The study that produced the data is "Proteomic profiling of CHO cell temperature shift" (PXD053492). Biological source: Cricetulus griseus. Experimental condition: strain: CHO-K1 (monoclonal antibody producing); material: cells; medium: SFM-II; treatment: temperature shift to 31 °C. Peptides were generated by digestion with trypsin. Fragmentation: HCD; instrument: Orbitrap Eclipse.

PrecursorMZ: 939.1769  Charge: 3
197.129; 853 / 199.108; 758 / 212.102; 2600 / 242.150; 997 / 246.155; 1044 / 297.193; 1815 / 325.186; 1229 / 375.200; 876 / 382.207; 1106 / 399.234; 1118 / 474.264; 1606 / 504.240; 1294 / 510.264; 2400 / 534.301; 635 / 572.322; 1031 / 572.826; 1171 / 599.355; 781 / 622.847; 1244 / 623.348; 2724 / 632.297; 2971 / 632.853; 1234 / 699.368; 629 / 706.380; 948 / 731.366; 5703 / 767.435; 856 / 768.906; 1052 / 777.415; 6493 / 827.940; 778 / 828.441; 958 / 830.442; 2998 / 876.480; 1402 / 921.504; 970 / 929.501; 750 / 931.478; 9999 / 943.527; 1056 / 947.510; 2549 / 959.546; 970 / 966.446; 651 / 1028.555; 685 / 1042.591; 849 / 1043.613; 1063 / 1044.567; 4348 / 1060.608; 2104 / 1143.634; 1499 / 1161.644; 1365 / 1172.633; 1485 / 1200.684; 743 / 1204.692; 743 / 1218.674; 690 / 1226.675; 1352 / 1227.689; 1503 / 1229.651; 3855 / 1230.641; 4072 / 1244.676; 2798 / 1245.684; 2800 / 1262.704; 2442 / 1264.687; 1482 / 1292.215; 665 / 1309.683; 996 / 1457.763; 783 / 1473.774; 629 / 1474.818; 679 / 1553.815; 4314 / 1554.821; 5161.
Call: TPPPELLQALTTPGGLGQLTVVQEEAR [99%]
Modified residues: none | Molecular formula: C124H207N33O41 | Theoretical neutral mass: 2814.5127 Da | Matched intensity: 70% | Backbone bonds with an ion: 17 of 26 | Neutral mass: 2814.509 Da
Ion assignments: 199.108: b2+, 212.102: PGG internal, 242.150: LQ internal, 246.155: y2+, 325.186: PGGL internal, 375.200: y3+, 382.207: PGGLG internal, 504.240: y4+, 510.264: PGGLGQ internal, 632.297: y5+, 731.366: y6+, 768.906: y15-NH3++, 777.415: y15++, 827.940: y16++, 828.441: y16++ isotope, 830.442: y7+, 876.480: b8+, 929.501: b9-H2O+, 931.478: y8+, 947.510: b9+, 1042.591: b10-H2O+, 1044.567: y9+, 1060.608: b10+, 1143.634: b11-H2O+, 1161.644: b11+, 1172.633: y10+, 1229.651: y11+, 1244.676: b12-H2O+, 1245.684: b12-NH3+, 1262.704: b12+, 1473.774: b15+, 1553.815: y15+, 1554.821: y15+ isotope